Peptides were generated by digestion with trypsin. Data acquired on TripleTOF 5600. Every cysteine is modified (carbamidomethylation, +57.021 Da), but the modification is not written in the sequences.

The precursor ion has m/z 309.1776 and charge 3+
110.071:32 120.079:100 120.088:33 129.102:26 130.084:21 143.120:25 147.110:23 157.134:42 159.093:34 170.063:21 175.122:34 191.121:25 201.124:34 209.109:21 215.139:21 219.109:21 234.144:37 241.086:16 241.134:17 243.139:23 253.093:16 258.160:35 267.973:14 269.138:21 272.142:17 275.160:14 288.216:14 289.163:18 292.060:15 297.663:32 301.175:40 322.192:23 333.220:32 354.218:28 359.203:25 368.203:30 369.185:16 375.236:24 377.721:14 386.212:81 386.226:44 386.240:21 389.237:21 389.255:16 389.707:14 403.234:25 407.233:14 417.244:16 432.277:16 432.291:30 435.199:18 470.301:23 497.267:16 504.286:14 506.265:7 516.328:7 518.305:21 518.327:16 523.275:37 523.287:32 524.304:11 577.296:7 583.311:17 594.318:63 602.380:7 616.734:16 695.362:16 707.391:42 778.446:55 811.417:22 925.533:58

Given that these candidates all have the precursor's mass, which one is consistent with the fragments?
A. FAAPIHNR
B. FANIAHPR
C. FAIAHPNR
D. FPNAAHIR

Best fit: C
Matched b and y ions: 5 for A, 4 for B, 10 for C and 2 for D.

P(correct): 0.90
Peak labels: 175.122 y(1) +R; 289.163 y(2) +N; 386.212 y(3) +P; 523.275 y(4) +H; 594.318 y(5) +A; 297.663 y(5)(2+); 707.391 y(6) +I; 778.446 y(7) +A; 219.109 b(2) +FA; 403.234 b(4) +IA; 368.203 y(3)-H2O; 369.185 y(3)-NH3; 191.121 a(2); 110.071 imm(H); 120.079 imm(F)